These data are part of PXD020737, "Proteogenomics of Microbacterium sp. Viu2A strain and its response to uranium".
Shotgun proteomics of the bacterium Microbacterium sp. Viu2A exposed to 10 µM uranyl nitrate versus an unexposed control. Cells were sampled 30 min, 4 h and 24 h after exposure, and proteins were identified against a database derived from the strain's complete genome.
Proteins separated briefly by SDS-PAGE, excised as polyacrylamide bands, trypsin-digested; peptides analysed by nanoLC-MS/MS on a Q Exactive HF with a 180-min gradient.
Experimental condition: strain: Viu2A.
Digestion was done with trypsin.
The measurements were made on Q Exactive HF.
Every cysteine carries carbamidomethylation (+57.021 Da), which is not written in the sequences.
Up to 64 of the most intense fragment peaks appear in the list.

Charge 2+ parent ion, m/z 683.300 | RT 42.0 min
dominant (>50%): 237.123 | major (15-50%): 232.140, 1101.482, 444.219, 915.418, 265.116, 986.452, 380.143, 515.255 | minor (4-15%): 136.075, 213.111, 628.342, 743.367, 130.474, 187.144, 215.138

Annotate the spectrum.
imm. Y 136.075 | y(2)+ 232.140 | a(2)+ 237.123 | b(2)+ 265.116 | b(3)+ 380.143 | y(4)+ 444.219 | y(5)+ 515.255 | y(6)+ 628.342 | y(7)+ 743.367 | y(9)+ 915.418 | y(10)+ 986.452 | y(11)+ 1101.482

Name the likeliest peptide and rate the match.
TYDAGDDLAPDGR
How sure: near certain, 99%
Could also be: -

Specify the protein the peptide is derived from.
Thiamine pyrophosphate-binding protein (PWF71_05010, A0AAJ6APZ0, Microbacterium maritypicum), residues 344 to 356 (other genes whose proteins hold it: 2).

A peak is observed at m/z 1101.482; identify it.
The ion y(11)+ gives the peak at m/z 1101.482; it corresponds to the last 11 residues (DAGDDLAPDGR), charge 1+.

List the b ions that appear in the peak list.
b2 and b3.